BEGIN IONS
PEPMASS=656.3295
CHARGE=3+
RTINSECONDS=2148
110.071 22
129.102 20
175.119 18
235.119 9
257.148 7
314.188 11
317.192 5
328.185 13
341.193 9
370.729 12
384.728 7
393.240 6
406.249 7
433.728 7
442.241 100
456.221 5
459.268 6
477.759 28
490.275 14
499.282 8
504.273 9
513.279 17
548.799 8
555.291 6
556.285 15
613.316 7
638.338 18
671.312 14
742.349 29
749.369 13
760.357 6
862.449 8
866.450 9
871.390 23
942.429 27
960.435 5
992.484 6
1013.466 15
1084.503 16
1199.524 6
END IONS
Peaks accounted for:
y1: 175.119
b4²⁺: 257.148
y3: 317.192
b6²⁺: 328.185
b7²⁺: 384.728
b8-NH3²⁺: 433.728
b8²⁺: 442.241
y5: 459.268
b9²⁺: 477.759
b10-H2O²⁺: 504.273
b10²⁺: 513.279
b11²⁺: 548.799
y6: 556.285
b12²⁺: 613.316
b6-NH3: 638.338
y7: 671.312
y8: 742.349
b8-NH3: 866.450
y9: 871.390
y10: 942.429
y11: 1013.466
y12: 1084.503
y13: 1199.524
Peptide call: RRAEAAIDAAAEADD[-18.0106]AAAAR (probable)
Monoisotopic mass: 1965.9617 Da; Error: +2.5 ppm; Intensity explained: 71%; Neutral mass: 1965.967 Da

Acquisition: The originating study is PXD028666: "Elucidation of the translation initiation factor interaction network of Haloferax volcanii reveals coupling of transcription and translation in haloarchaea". The sample was taken from Haloferax volcanii. The study maps the protein-protein interaction network of archaeal translation initiation factors and RNA polymerase subunits in Haloferax volcanii. N-terminally His6-tagged baits were overproduced in deletion or wild-type strains, affinity isolated under high salt, and co-isolated proteins identified by LC-MS/MS, with DHFR-overproducing and empty-vector strains as negative controls, in three biological replicates. The sample: material: cytoplasmic extract, nickel affinity eluate; extract: His6-tag co-affinity isolation, tryptic digest. Proteolysis: trypsin. Note that the data were acquired on LTQ Orbitrap Velos with HCD fragmentation.